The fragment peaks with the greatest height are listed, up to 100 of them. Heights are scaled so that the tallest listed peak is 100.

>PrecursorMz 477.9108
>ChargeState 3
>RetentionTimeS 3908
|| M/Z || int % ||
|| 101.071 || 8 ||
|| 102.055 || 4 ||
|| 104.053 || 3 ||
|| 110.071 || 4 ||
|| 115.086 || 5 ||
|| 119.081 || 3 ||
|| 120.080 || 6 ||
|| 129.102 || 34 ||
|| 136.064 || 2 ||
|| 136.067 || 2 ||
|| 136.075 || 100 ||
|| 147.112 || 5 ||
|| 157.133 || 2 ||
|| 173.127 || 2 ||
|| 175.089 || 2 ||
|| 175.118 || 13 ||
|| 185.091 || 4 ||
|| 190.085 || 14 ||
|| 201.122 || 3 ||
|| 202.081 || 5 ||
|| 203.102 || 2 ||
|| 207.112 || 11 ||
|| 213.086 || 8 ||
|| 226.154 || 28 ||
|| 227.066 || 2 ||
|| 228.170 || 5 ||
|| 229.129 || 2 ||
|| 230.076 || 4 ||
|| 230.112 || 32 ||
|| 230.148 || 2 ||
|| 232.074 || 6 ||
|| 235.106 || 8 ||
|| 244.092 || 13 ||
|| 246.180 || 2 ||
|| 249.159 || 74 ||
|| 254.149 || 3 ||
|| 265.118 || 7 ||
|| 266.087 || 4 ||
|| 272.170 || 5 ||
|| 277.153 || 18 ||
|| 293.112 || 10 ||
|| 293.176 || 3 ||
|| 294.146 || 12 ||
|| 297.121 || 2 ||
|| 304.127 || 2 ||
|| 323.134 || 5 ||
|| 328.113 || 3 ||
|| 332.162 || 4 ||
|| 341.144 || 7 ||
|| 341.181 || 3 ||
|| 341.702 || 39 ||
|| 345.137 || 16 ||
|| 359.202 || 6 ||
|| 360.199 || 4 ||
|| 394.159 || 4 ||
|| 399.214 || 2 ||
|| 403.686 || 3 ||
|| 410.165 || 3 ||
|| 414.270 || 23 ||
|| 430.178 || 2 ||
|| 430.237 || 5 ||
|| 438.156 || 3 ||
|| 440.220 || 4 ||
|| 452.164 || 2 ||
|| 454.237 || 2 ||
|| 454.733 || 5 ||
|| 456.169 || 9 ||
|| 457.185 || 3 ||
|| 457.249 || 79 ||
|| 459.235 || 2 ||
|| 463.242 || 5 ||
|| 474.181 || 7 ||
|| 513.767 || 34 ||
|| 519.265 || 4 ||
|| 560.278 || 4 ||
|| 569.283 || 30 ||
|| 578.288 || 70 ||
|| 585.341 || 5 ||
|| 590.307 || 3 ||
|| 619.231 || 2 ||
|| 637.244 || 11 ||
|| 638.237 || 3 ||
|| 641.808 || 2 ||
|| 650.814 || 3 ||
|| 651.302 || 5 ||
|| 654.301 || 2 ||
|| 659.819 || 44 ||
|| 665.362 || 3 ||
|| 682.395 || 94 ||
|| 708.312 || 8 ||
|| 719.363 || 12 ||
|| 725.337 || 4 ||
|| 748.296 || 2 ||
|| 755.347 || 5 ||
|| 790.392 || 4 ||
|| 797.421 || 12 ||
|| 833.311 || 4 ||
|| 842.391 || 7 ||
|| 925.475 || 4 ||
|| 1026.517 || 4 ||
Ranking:
1. LYETQDPKPGQR: 99%
Modified residues: none; Calculated mass: 1430.7154 Da; Share of listed intensity explained: 72%; Backbone bonds with an ion: 10 of 11; Observed mass: 1430.711 Da; Order not fixed by the main ion series: G10-Q11
Ions assigned: 101.071 -> imm(Q) | 102.055 -> imm(E) | 136.075 -> imm(Y) | 175.118 -> y1 | 185.091 -> int DP-CO | 213.086 -> int DP | 226.154 -> int PK | 229.129 -> y4 2+ | 230.112 -> int TQ | 244.092 -> int QD | 249.159 -> a2 | 265.118 -> int YE-CO | 277.153 -> b2 | 293.112 -> int YE | 293.176 -> y5 2+ | 341.144 -> int QDP | 341.181 -> int DPK | 341.702 -> y6 2+ | 345.137 -> int TQD | 360.199 -> y3 | 394.159 -> int YET | 399.214 -> y7 2+ | 440.220 -> y4-NH3 | 454.237 -> y8-H2O 2+ | 454.733 -> y8-NH3 2+ | 457.249 -> y4 | 463.242 -> y8 2+ | 474.181 -> int ETQD | 513.767 -> y9 2+ | 569.283 -> y10-H2O 2+ | 578.288 -> y10 2+ | 585.341 -> y5 | 650.814 -> y11-H2O 2+ | 651.302 -> y11-NH3 2+ | 659.819 -> y11 2+ | 682.395 -> y6 | 797.421 -> y7 | 925.475 -> y8 | 1026.517 -> y9

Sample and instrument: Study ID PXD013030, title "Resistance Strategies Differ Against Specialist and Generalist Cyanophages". Sample details: organism: Synechococcus; treatment: cyanophage infection. Digestion protease: trypsin. MS/MS on Q Exactive, fragmentation by HCD.